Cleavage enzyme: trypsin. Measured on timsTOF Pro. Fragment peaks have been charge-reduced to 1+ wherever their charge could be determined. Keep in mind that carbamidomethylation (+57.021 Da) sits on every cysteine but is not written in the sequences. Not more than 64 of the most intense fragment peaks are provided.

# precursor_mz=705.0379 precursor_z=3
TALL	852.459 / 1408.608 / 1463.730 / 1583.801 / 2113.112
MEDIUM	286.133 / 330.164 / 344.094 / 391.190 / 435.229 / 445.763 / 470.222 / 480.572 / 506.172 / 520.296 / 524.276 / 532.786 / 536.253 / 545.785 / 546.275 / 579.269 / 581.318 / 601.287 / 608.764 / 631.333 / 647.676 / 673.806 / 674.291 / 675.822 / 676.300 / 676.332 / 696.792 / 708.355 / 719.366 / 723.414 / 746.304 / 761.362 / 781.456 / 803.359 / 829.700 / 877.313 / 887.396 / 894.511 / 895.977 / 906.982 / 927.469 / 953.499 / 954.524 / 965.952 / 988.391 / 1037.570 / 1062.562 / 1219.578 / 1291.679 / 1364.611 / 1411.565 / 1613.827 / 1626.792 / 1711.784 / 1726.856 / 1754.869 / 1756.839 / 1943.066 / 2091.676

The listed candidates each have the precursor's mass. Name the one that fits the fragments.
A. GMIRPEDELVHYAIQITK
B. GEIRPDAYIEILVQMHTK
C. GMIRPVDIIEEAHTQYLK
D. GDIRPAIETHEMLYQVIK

Option: D; peptide: GDIRPAIETHEMLYQVIK. b and y ions matched to peaks: 0 for A, 0 for B, 1 for C and 10 for D.

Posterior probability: 99%
Ion assignments: 536.25 (int. MLYQ), 545.79 (b10 2+), 631.33 (y10 2+), 675.82 (b12 2+), 723.41 (b7), 852.46 (b8), 894.51 (y7), 927.47 (b16 2+), 953.50 (b9), 1463.73 (b13), 1626.79 (b14), 2113.11 (prec)